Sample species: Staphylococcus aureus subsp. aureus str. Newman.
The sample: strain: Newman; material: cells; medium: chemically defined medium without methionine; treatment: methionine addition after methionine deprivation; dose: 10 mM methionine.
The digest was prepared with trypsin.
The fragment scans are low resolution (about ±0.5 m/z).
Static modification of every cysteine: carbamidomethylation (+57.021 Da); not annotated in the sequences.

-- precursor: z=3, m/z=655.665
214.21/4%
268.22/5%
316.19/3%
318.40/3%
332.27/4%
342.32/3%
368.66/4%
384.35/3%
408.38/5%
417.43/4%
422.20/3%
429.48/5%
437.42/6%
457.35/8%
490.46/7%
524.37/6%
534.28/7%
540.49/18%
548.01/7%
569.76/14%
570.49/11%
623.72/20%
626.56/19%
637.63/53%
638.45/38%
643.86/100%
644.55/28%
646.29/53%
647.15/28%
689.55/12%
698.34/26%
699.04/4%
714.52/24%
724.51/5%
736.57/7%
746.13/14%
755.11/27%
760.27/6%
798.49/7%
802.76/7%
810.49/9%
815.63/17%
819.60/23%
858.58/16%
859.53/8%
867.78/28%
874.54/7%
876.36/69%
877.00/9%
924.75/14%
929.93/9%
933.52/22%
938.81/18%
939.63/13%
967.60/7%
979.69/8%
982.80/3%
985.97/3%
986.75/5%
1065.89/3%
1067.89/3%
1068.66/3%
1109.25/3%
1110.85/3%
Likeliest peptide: VNNEIR[Label:13C(6)15N(4)]QDGNTGEM[Oxidation]ILK[Label:13C(6)15N(2)]
Conf.: 0.99
Close rivals: none close
Mods: a heavy SILAC label on R6, oxidation on M14 and a heavy SILAC label on K17
Elemental formula: C67[13C]12H135N19[15N]6O30S
Matched intensity: 39%
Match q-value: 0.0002
Protein's organism: Staphylococcus aureus
Fragment assignments:
b2 214.21
y2 268.22
y7²⁺ 408.38
b4 457.35
b8²⁺ 490.46
b5 570.49
b11²⁺ 626.56
y12-H2O²⁺ 689.55
y12²⁺ 698.34
y6 714.52
b6 736.57
y13-H2O²⁺ 746.13
y13²⁺ 755.11
y7 815.63
y14²⁺ 819.60
y15-H2O²⁺ 867.78
y15²⁺ 876.36
y16-H2O²⁺ 924.75
y16²⁺ 933.52
b8 979.69
y9 986.75